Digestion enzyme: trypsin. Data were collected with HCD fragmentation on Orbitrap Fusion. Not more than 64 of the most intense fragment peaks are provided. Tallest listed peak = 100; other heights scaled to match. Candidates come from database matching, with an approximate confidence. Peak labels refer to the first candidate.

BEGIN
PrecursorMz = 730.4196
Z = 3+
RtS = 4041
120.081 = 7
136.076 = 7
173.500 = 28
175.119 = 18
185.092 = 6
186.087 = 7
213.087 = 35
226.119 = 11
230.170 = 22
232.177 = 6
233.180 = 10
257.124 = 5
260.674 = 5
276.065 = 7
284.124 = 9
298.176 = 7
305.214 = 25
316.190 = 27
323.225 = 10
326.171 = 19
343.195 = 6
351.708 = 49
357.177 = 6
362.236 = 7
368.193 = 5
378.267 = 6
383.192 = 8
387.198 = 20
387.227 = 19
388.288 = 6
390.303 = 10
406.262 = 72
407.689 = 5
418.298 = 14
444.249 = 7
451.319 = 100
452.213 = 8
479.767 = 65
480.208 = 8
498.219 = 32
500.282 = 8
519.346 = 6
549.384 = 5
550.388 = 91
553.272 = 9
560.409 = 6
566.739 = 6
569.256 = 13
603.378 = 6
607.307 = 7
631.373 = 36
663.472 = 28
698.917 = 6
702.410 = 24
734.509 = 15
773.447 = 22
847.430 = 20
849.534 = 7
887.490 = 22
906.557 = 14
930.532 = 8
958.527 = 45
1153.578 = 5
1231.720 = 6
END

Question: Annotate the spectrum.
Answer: 185.092 (internal-PD-CO); 186.087 (internal-AN); 213.087 (internal-PD); 226.119 (internal-PQ); 257.124 (internal-AAN); 284.124 (internal-APD); 305.214 (intact tag); 326.171 (internal-PDL); 357.177 (internal-LGDA); 368.193 (internal-PQAA); 378.267 (a1); 383.192 (internal-PDLG); 406.262 (b1); 451.319 (y1); 498.219 (internal-PDLGD); 550.388 (y2); 553.272 (internal-PQAANA); 569.256 (internal-PDLGDA); 603.378 (a3); 631.373 (b3); 663.472 (y3); 702.410 (b4); 734.509 (y4); 773.447 (b5); 849.534 (y5); 887.490 (b6); 906.557 (y6); 930.532 (a7); 958.527 (b7); 1153.578 (b9-NH3); 1231.720 (y9)

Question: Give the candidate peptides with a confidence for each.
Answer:
1. [TMTpro]-TPQAANAPDLGDAIVK[TMTpro] - secure, 99%